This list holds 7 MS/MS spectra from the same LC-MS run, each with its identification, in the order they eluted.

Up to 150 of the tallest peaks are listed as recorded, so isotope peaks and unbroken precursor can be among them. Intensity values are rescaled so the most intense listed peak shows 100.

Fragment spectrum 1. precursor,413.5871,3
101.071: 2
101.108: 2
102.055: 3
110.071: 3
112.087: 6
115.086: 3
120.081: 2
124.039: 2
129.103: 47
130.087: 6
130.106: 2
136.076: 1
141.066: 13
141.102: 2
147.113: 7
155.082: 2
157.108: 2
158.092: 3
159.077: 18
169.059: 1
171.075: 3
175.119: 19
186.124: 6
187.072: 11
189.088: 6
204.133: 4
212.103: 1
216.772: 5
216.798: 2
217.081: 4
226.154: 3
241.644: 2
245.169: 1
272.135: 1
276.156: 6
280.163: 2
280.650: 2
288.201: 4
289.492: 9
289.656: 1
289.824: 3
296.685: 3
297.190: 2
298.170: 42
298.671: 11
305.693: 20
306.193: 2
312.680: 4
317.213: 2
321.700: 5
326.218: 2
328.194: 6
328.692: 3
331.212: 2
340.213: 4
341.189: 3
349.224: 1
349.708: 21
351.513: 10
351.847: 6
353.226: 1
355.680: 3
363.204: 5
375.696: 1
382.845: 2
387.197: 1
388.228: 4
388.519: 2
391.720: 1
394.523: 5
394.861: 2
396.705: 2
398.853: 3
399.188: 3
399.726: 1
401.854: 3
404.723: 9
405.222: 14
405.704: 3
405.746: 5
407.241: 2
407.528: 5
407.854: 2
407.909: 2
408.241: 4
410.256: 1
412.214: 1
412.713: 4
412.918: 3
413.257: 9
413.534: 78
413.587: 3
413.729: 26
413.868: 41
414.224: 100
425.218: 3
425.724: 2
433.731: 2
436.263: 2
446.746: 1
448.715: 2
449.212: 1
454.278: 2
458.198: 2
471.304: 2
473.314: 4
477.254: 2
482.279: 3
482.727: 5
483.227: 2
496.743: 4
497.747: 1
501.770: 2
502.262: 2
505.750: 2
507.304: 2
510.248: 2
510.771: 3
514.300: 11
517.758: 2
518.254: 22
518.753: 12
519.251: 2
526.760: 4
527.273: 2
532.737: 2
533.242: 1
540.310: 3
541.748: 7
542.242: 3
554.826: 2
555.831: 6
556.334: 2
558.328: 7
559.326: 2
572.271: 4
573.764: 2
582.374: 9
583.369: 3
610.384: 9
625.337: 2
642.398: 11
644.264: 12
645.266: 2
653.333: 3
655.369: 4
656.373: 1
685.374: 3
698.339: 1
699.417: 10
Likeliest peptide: KPTVKPKSPEK
Est. probability: 0.90
Backbone bonds with an ion: 7 of 10; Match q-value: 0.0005; Protein: HECT domain E3 ubiquitin protein ligase 4 (Hectd4, E9Q2E4)
Ion assignments: 129.10 y1-18, 147.11 y1, 555.83 y10^2+, 276.16 y2, 130.09 y1-17, 408.24 precursor-17^3+ isotope, 685.37 y6, 102.06 E immonium, 226.15 b2, 413.59 precursor^3+, 407.91 precursor-17^3+, 556.33 y10^2+ isotope, 130.11 y1-18 isotope, 317.21 b6-18^2+, 507.30 y9^2+, 407.24 y7^2+, 101.11 a1, 326.22 b6^2+

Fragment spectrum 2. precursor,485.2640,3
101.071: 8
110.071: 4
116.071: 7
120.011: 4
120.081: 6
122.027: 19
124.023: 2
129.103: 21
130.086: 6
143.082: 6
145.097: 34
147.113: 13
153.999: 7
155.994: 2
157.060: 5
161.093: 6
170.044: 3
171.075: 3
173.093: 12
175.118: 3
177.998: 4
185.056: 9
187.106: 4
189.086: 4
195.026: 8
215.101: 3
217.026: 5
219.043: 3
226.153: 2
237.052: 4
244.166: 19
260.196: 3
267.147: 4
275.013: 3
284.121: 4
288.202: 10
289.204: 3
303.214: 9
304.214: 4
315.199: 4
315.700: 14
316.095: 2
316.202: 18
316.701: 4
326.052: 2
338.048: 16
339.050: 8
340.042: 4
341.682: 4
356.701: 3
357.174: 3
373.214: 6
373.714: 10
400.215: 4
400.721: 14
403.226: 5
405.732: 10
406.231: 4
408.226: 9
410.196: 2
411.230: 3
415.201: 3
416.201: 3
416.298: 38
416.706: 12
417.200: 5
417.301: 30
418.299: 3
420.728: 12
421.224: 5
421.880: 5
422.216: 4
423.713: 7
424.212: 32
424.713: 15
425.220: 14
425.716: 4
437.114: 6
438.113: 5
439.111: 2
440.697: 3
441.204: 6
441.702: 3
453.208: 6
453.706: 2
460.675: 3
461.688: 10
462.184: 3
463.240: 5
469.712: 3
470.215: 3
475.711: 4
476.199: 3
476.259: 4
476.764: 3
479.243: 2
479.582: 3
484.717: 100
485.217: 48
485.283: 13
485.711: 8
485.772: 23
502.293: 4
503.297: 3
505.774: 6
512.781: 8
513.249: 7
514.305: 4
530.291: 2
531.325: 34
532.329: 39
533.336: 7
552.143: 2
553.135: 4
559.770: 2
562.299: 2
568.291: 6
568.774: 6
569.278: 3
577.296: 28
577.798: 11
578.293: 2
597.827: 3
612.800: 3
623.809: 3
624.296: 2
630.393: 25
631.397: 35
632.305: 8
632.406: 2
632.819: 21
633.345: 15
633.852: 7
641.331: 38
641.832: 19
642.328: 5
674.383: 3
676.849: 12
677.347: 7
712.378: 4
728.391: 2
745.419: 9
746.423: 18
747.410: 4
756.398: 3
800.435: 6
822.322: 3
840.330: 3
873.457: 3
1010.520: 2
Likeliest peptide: STAALHQENNKIK
Est. probability: 0.90
Backbone bonds with an ion: 6 of 12; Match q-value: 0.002; Protein: Filamin A-interacting protein 1-like (Filip1l, Q6P6L0)
Ion assignments: 129.10 y1-18, 633.35 y11^2+, 147.11 y1, 745.42 y6, 101.07 Q immonium, 633.85 y11^2+ isotope, 505.77 y8^2+, 161.09 a2, 373.21 y6^2+, 130.09 y1-17, 189.09 b2, 110.07 H immonium, 171.08 b2-18, 597.83 y10^2+, 479.58 precursor-17^3+, 260.20 y2, 1010.52 y8, 728.39 y6-17

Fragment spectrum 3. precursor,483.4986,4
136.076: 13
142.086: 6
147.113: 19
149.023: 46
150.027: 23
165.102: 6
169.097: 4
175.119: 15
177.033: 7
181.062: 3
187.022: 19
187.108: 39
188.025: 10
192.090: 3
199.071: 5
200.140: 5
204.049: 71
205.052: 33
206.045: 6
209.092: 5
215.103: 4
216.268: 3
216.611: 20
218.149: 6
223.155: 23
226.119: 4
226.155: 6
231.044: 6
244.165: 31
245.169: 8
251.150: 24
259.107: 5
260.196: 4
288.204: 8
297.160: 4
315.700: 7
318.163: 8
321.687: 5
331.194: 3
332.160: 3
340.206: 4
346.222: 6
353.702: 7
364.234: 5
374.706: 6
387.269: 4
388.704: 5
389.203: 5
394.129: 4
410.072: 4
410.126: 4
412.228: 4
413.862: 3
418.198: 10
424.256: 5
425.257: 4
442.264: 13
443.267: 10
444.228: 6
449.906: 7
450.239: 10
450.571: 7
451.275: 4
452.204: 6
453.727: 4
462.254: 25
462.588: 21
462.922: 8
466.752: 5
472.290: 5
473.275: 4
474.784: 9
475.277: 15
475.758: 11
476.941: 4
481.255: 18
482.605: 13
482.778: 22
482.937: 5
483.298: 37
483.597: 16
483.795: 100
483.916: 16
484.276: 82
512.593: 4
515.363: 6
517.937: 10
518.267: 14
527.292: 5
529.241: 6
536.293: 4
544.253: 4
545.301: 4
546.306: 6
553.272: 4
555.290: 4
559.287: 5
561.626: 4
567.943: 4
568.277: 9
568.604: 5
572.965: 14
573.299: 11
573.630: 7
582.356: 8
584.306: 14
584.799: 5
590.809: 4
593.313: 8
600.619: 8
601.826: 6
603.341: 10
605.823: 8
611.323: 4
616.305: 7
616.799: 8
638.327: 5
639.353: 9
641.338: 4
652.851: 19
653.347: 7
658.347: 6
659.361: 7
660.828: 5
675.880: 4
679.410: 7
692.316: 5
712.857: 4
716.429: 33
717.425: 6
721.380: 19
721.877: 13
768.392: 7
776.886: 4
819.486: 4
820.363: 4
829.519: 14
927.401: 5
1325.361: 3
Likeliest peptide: DVFQHSQSRTDDKVIR
Est. probability: 0.99
Backbone bonds with an ion: 9 of 15; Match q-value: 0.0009; Protein: Constitutive coactivator of PPAR-gamma-like protein 1 (FAM120A, Q6A0A9)
Ion assignments: 187.11 a2, 652.85 y11^2+, 721.38 y12^2+, 481.26 y12^3+, 175.12 y1, 572.97 y14^3+, 721.88 y12^2+ isotope, 573.30 y14^3+ isotope, 288.20 y2, 573.63 y14^3+ 2nd isotope, 653.35 y11^2+ isotope, 315.70 y5^2+, 515.36 y4, 387.27 y3, 545.30 y9^2+, 536.29 y9-18^2+, 712.86 y12-17^2+, 776.89 y13-17^2+, 215.10 b2

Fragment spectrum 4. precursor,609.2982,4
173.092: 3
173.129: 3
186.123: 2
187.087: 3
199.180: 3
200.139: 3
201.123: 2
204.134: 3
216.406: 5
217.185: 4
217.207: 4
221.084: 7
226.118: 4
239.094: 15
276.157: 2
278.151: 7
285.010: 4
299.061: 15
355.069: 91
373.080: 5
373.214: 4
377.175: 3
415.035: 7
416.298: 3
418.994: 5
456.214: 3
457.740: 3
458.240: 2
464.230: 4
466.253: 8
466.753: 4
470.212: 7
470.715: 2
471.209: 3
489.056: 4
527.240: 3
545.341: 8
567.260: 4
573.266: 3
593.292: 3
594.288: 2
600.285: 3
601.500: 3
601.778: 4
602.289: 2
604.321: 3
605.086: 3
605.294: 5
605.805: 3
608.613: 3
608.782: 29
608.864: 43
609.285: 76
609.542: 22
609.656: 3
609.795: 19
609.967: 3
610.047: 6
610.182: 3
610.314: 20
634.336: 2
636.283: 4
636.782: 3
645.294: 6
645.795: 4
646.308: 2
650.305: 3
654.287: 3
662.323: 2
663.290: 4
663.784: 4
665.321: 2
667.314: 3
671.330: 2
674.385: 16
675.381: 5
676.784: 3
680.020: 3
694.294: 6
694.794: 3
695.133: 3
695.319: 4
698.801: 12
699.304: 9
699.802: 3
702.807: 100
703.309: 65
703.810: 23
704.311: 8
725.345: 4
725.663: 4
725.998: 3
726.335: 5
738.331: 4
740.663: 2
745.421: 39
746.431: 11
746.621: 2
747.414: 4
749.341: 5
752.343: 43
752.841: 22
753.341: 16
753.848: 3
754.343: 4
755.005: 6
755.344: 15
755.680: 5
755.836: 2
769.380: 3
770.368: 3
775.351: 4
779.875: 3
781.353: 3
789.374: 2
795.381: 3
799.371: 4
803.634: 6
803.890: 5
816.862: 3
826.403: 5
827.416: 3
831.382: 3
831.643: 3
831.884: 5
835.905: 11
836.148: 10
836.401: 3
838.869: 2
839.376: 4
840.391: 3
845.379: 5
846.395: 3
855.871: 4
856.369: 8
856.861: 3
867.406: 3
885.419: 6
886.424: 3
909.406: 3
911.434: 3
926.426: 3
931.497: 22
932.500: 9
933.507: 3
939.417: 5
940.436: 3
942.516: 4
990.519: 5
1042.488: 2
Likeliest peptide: NRGSERPSSSSGSDVWAEERIK
Est. probability: 0.90
Backbone bonds with an ion: 10 of 21; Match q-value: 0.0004; Protein: Tudor domain-containing protein 3 (Tdrd3, Q91W18)
Ion assignments: 702.81 b14^2+, 703.31 b14^2+ isotope, 752.34 b15^2+, 745.42 y6, 703.81 b14^2+ 2nd isotope, 931.50 y7, 752.84 b15^2+ isotope, 674.39 y5, 746.43 y6 isotope, 932.50 y7 isotope, 704.31 b14^2+ 3rd isotope, 545.34 y4, 466.25 y7^2+, 645.29 b13^2+, 694.29 b14-17^2+, 845.38 b16^2+, 726.34 b20^3+ 2nd isotope, 601.78 b12^2+, 725.66 b20^3+, 645.80 b13^2+ isotope, 466.75 y7^2+ isotope, 373.21 y6^2+, 636.28 b13-18^2+, 457.74 y7-17^2+, 573.27 b11^2+, 416.30 y3, 867.41 b8-17, 726.00 b20^3+ isotope, 636.78 b13-18^2+ isotope, 933.51 y7 2nd isotope, 200.14 y3-17^2+, 694.79 b14-17^2+ isotope, 458.24 y7-17^2+ isotope
Likely also present: RGESHWWMK (2+), giving 278.15 y2, 464.23 y3, 567.26 b5, 753.34 b6, 939.42 b7

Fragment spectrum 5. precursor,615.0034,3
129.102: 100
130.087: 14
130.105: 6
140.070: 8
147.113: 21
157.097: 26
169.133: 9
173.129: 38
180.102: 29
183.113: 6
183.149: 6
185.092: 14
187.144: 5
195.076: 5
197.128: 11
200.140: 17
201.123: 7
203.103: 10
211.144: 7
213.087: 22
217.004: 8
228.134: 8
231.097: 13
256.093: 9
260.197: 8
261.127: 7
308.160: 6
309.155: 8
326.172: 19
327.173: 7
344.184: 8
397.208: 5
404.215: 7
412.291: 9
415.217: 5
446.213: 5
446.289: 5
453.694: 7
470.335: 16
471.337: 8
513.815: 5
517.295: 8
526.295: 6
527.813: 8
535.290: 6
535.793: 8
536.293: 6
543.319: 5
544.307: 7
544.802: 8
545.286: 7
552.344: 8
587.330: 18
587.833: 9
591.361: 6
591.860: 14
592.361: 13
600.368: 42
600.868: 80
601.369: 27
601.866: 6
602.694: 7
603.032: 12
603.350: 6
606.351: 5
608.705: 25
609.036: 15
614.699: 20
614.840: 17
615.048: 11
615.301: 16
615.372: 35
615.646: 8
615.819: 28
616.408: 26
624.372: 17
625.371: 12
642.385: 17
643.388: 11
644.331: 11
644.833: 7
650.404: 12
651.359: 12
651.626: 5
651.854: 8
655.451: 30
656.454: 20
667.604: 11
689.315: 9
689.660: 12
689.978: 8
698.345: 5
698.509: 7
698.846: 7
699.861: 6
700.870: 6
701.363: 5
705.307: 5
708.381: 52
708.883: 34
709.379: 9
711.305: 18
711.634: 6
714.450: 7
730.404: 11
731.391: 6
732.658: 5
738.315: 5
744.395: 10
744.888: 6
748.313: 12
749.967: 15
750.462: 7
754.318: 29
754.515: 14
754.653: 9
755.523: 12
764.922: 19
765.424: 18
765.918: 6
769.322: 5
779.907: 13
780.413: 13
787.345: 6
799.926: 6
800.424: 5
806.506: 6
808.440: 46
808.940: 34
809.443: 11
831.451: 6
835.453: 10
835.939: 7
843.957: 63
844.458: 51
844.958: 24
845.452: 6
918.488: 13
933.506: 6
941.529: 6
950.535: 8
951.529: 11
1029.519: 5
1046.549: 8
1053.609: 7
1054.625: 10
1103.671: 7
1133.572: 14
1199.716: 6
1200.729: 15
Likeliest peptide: GVASLNQSALSRPMQRK
Est. probability: 0.90
Backbone bonds with an ion: 7 of 16; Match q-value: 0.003; Protein: Roquin-2 (Rc3h2, P0C090)
Ion assignments: 129.10 a2, 843.96 y15^2+, 708.38 y12^2+, 844.46 y15^2+ isotope, 808.44 y14^2+, 708.88 y12^2+ isotope, 808.94 y14^2+ isotope, 157.10 b2, 844.96 y15^2+ 2nd isotope, 147.11 y1, 764.92 y13^2+, 765.42 y13^2+ isotope, 587.33 y10^2+, 200.14 a3, 130.09 y1-17, 651.36 y11^2+, 809.44 y14^2+ 2nd isotope, 709.38 y12^2+ 2nd isotope, 587.83 y10^2+ isotope, 228.13 b3, 545.29 y4-17, 699.86 y12-17^2+, 130.11 a2 isotope, 799.93 y14-17^2+, 800.42 y14-17^2+ isotope
Likely also present: ETLAKVPPNHVGKPLLK (3+), giving 231.10 b2, 260.20 y2, 344.18 b3, 415.22 b4, 470.34 y4, 642.39 b6, 655.45 y6, 754.52 y7, 950.54 b9

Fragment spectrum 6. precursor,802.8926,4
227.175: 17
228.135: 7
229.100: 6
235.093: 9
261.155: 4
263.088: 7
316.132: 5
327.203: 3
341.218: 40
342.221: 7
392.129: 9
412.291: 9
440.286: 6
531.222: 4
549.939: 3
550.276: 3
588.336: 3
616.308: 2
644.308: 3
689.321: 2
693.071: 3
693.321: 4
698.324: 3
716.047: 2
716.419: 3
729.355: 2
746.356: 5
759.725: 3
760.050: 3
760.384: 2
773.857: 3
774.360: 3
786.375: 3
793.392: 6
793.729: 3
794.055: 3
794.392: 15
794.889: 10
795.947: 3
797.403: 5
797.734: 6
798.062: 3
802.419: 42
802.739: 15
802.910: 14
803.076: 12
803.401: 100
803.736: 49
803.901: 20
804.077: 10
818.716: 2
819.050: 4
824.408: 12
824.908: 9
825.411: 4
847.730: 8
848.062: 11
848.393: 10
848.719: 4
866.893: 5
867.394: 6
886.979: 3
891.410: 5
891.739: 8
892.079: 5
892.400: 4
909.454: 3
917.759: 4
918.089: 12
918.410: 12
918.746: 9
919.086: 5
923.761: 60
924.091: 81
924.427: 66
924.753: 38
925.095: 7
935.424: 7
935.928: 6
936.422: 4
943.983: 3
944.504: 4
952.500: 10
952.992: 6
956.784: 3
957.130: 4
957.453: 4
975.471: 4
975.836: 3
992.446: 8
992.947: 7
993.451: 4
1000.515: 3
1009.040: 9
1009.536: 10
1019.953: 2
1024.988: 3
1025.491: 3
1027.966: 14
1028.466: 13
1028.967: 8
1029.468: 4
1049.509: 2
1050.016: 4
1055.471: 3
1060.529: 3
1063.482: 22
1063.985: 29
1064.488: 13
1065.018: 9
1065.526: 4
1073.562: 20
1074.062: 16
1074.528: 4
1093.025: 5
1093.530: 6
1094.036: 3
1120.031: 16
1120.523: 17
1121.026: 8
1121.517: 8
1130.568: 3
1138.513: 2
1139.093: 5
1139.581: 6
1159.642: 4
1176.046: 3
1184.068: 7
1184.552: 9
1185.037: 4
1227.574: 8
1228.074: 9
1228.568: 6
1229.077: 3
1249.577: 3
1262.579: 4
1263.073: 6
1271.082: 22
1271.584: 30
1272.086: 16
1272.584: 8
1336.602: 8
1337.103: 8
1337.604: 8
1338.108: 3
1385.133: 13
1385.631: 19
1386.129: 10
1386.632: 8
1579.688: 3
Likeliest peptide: ILNVPMSSQLAANHWNQQQAEQEERMR
Est. probability: 0.99
Backbone bonds with an ion: 14 of 26; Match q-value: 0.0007; Protein: Regulator of nonsense transcripts 2 (Upf2, A2AT37)
Ion assignments: 924.09 y23^3+ isotope, 924.43 y23^3+ 2nd isotope, 923.76 y23^3+, 341.22 b3, 924.75 y23^3+ 3rd isotope, 1271.58 y21^2+ isotope, 1063.99 y17^2+ isotope, 1271.08 y21^2+, 1063.48 y17^2+, 1385.63 y23^2+ isotope, 1120.52 y18^2+ isotope, 227.18 b2, 1272.09 y21^2+ 2nd isotope, 1120.03 y18^2+, 1027.97 y16^2+, 1064.49 y17^2+ 2nd isotope, 1028.47 y16^2+ isotope, 1385.13 y23^2+, 848.06 y21^3+ isotope, 1386.13 y23^2+ 2nd isotope, 952.50 b9-18, 848.39 y21^3+ 2nd isotope, 412.29 a4, 1228.07 y20^2+ isotope, 1028.97 y16^2+ 2nd isotope, 1121.03 y18^2+ 2nd isotope, 1227.57 y20^2+, 891.74 y22^3+ isotope, 1337.60 y22^2+ 2nd isotope, 1337.10 y22^2+ isotope, 847.73 y21^3+, 1272.58 y21^2+ 3rd isotope, 1336.60 y22^2+, 992.45 y15^2+, 1386.63 y23^2+ 3rd isotope, 992.95 y15^2+ isotope, 228.14 internal-LN, 342.22 b3 isotope, 1184.07 y19^2+, 935.42 y14^2+, 229.10 internal-PM, 935.93 y14^2+ isotope, 1263.07 y21-17^2+ isotope, 1228.57 y20^2+ 2nd isotope, 440.29 b4, 867.39 y13^2+ isotope, 891.41 y22^3+, 866.89 y13^2+, 892.08 y22^3+ 2nd isotope, 316.13 internal-PMS, 1262.58 y21-17^2+, 1029.47 y16^2+ 3rd isotope, 993.45 y15^2+ 2nd isotope, 936.42 y14^2+ 2nd isotope, 819.05 y20^3+ isotope, 531.22 internal-PMSSQ, 327.20 internal-LNV, 774.36 y12^2+ isotope, 956.78 y24^3+, 943.98 b17-18^2+, 1338.11 y22^2+ 3rd isotope, 644.31 internal-PMSSQL, 773.86 y12^2+, 1229.08 y20^2+ 3rd isotope, 818.72 y20^3+
Likely also present: MMEIMTREVQTNDLKEVVNK (3+), giving 261.16 y2, 263.09 b2, 392.13 b3, 588.34 y5, 1121.52 b9, 1249.58 b10, 1579.69 b13

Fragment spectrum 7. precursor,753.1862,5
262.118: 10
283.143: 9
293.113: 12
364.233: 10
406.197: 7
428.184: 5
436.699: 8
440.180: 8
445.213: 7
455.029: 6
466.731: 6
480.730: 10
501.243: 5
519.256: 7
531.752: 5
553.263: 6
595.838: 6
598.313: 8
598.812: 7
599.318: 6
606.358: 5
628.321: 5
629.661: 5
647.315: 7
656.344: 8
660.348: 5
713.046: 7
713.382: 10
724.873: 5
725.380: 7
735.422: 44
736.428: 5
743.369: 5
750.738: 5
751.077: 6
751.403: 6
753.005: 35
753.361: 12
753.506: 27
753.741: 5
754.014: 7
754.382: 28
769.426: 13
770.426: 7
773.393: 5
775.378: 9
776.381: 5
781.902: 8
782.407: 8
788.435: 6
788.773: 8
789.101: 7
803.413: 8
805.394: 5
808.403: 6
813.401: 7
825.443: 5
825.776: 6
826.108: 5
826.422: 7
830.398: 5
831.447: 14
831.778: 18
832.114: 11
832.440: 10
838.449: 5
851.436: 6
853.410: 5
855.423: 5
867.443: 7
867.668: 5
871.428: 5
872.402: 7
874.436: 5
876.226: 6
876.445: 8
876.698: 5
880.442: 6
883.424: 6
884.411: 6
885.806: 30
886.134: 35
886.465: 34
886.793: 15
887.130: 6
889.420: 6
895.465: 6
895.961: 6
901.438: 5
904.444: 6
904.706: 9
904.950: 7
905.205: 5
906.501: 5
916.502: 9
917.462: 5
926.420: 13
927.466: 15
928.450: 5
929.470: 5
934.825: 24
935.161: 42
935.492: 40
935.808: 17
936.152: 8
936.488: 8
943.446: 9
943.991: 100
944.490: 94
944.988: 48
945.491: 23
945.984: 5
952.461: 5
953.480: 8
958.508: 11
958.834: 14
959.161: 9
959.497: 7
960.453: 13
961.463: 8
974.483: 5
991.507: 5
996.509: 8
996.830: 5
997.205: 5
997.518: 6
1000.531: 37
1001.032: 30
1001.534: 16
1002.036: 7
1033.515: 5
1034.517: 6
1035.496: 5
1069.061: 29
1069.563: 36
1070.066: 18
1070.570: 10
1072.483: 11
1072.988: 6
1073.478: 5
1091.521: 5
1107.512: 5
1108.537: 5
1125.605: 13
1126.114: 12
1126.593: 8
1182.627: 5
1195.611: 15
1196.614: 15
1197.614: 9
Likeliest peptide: FNKEQQNAFYEILHLPNLNEEQRNGFIQSLK
Est. probability: 0.99
Backbone bonds with an ion: 20 of 30; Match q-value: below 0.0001; Protein: Immunoglobulin G-binding protein A (spa, P38507)
Ion assignments: 943.99 y16^2+, 944.49 y16^2+ isotope, 944.99 y16^2+ 2nd isotope, 935.16 y23^3+ isotope, 935.49 y23^3+ 2nd isotope, 1000.53 y17^2+, 1069.56 y18^2+ isotope, 886.13 y22^3+ isotope, 886.47 y22^3+ 2nd isotope, 885.81 y22^3+, 1001.03 y17^2+ isotope, 1069.06 y18^2+, 934.83 y23^3+, 945.49 y16^2+ 3rd isotope, 831.78 y21^3+ isotope, 1070.07 y18^2+ 2nd isotope, 1001.53 y17^2+ 2nd isotope, 886.79 y22^3+ 3rd isotope, 831.45 y21^3+, 958.83 y24^3+ isotope, 1125.61 y19^2+, 960.45 b8, 293.11 internal-YE, 1126.11 y19^2+ isotope, 832.11 y21^3+ 2nd isotope, 958.51 y24^3+, 1070.57 y18^2+ 3rd isotope, 480.73 b8^2+, 262.12 b2, 713.38 y18^3+ isotope, 364.23 internal-ILH, 775.38 b6, 959.16 y24^3+ 2nd isotope, 996.51 y25^3+, 781.90 y13^2+, 788.77 y20^3+ isotope, 782.41 y13^2+ isotope, 961.46 b8 isotope, 440.18 internal-FYE, 436.70 b7-17^2+, 647.32 b5, 406.20 internal-YEI, 1002.04 y17^2+ 3rd isotope, 713.05 y18^3+, 789.10 y20^3+ 2nd isotope, 813.40 b13^2+, 445.21 b7^2+, 725.38 y12^2+ isotope, 872.40 b7-17, 519.26 b4, 959.50 y24^3+ 3rd isotope, 751.08 y19^3+ isotope, 788.44 y20^3+, 595.84 y10^2+, 895.47 y15^2+, 553.26 internal-FYEI, 895.96 y15^2+ isotope, 889.42 b7, 906.50 y8, 629.66 y16^3+, 750.74 y19^3+, 660.35 y11^2+, 838.45 y14^2+, 1107.51 b9, 929.47 b15-18^2+, 501.24 b4-18, 724.87 y12^2+, 776.38 b6 isotope, 1035.50 b17-17^2+, 773.39 y13-17^2+

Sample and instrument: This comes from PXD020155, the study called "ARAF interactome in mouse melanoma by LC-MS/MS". Sample organism: Mus musculus. Conditions of this sample: strain: NRAS-mutated mouse melanoma cells; material: cultured melanoma cells; medium: HAM F-12 with 10% fetal bovine serum; extract: anti-ARAF immunoprecipitation, on-bead tryptic digest. The digesting enzyme was trypsin. The measurements used Q Exactive HF-X as the mass spectrometer and HCD for fragmentation.